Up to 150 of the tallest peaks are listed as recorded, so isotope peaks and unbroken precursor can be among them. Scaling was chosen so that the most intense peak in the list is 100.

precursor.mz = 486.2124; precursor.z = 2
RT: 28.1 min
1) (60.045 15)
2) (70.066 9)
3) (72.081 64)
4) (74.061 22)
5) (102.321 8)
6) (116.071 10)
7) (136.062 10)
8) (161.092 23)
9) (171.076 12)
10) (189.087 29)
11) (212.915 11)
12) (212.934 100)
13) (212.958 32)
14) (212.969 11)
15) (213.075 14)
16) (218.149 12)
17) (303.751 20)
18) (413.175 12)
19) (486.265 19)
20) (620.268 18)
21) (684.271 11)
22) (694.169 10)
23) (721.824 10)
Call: TSVGM[Oxidation]M[Oxidation]DAK, probability 0.90
PTMs: oxidation on M5 and oxidation on M6
Chemical formula: C37H66N10O16S2
Theoretical neutral mass: 970.4100 Da
Error: +0.3 ppm
Cleavages seen: 3 of 8
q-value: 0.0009
Protein's organism: Fructobacillus tropaeoli
Observed mass: 970.410 Da
Stretches of unproven order: T1-S2, G4-D7, A8-K9
Assigned peaks:
218.149 y2
684.271 y6
189.087 b2
620.268 y6-64
171.076 b2-18
74.061 a1
161.092 a2
60.045 S immonium
72.081 V immonium

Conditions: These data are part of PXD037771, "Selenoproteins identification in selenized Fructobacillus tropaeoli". This one is from Fructobacillus tropaeoli. Sample details: strain: CRL 2034; material: cell-free extract; medium: MRSf; time: 24 h growth; extract: size-exclusion chromatography selenium peak fraction, trypsin digest. Proteins were subjected to digestion with trypsin. Mass spectrometer Q Exactive HF, fragmentation HCD.